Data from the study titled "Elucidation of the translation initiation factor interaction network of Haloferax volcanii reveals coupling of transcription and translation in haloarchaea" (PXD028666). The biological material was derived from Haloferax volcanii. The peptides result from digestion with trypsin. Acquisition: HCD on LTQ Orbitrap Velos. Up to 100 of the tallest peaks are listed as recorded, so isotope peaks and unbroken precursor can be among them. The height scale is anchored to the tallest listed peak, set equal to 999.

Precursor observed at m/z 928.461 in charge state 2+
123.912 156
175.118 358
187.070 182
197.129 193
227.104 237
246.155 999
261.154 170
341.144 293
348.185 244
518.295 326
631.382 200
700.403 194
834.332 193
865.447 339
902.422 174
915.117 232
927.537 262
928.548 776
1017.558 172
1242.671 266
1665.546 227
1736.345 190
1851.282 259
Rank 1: DASPENPQTWVIGLSGGK - 90%
Mods: none | Molecular formula: C81H126N22O28 | Theoretical neutral mass: 1854.9112 Da | Bond coverage: 7 of 17 | Taxon: Haloferax volcanii | Residues the ladder does not order: D1-A2, S3-N6, P7-Q8, T9-V11, G13-L14, G16-K18
Peak identities:
518.295 y6+
341.144 PEN internal
1242.671 y12+
348.185 y4+
631.382 y7+
187.070 b2+
1017.558 y10+
261.154 y3+